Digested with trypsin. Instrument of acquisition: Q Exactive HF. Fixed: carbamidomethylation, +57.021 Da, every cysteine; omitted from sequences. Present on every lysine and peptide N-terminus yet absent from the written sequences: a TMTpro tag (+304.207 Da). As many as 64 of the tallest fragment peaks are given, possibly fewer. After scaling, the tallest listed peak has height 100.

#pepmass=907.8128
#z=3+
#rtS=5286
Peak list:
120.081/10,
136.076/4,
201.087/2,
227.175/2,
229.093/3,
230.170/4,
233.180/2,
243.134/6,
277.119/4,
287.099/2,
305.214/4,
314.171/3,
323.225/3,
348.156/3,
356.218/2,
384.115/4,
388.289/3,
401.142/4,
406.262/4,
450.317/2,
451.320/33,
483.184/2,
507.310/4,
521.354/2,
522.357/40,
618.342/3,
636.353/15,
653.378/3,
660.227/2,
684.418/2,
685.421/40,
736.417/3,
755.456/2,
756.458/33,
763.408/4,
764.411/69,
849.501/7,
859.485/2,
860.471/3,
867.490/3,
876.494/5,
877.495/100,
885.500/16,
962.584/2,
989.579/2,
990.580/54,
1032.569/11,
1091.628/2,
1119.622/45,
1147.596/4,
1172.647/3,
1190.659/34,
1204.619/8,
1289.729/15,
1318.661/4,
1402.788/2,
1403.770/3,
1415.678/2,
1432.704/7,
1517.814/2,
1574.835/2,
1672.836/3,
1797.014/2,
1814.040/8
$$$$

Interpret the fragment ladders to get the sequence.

Charge 3+ and m/z 907.8128 put the neutral mass of the precursor at 2720.417 Da.

y ions read from the C-terminal end; the starting point is water plus a proton (19.018):
y1 451.320: +432.302 = K(+304.21)
y2 522.357: +71.037 = A
y3 685.421: +163.064 = Y
y4 756.458: +71.037 = A
y5 885.500: +129.042 = E
y6 1032.569: +147.069 = F
y7 1147.596: +115.027 = D
y8 1204.619: +57.023 = G
y9 1318.661: +114.042 = N
y10 1432.704: +114.043 = N
Gap from the last y ion to MH+: 1288.72 = residues not identified by this step

b series (read from the N-terminus; start 1.007, a proton):
b1 406.262: +405.255 = T with the terminal +304.21
b2 507.310: +101.048 = T
b3 636.353: +129.043 = E
b4 764.411: +128.058 = Q
b5 877.495: +113.084 = L/I
b6 990.580: +113.085 = L/I
b7 1119.622: +129.042 = E
b8 1190.659: +71.037 = A
b9 1289.729: +99.070 = V
b10 1403.770: +114.041 = N
b11 1517.814: +114.044 = N
b12 1574.835: +57.021 = G

The matching peptide is TTEQLIEAVNNGDFEAYAK; 2720.415 Da is its calculated mass. Telling L from I takes more than these masses.

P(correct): 0.99
What each peak is:
451.320 y1
522.357 y2
685.421 y3
756.458 y4
885.500 y5
1032.569 y6
1147.596 y7
1204.619 y8
1318.661 y9
1432.704 y10
406.262 b1
507.310 b2
636.353 b3
764.411 b4
877.495 b5
990.580 b6
1119.622 b7
1190.659 b8
1289.729 b9
1403.770 b10
1517.814 b11
1574.835 b12
867.490 y5-H2O
1415.678 y10-NH3
618.342 b3-H2O
859.485 b5-H2O
860.471 b5-NH3
1172.647 b8-H2O
1672.836 b13-NH3
736.417 a4
849.501 a5
962.584 a6
1091.628 a7
201.087 internal-EA
227.175 internal-LI
229.093 internal-NN
243.134 internal-IE
277.119 internal-FE
287.099 internal-NGD
314.171 internal-IEA
348.156 internal-FEA
356.218 internal-LIE
401.142 internal-NNGD
120.081 imm(F)
136.076 imm(Y)
305.214 intact tag